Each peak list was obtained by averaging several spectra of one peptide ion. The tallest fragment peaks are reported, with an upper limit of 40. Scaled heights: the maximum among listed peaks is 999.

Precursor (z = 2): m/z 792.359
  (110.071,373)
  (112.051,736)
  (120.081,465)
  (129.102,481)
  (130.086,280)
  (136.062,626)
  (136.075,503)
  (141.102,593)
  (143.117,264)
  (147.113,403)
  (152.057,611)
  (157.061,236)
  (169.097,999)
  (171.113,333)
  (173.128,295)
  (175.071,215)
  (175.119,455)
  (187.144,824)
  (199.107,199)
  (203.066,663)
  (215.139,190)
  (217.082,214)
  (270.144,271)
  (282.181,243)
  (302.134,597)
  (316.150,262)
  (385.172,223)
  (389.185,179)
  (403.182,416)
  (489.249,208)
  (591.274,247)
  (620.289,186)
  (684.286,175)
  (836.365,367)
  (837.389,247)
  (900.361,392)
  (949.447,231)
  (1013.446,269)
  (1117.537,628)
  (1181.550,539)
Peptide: SDVTPALSEMM(ox)QMK 55%; SDVTPALSEM(ox)MQMK 40%
Species: Escherichia coli
Marked peaks (first sequence):
b2 203.066
y10-CH4SO 1117.537
b3 302.134
y1-H2O 129.102
b4 403.182
y1 147.113
y7 900.361
y7-CH4SO 836.365
y1-NH3 130.086
int(TPA) 270.144
y8 1013.446
int(DVT) 316.150
y10^2+ 591.274
int(PAL) 282.181
y8-CH4SO 949.447
b4-H2O 385.172
a2 175.071
y4-CH4SO 489.249
y5-CH4SO 620.289
y3-NH3 389.185
y5 684.286

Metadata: Biological source: Escherichia coli. These are HCD spectra.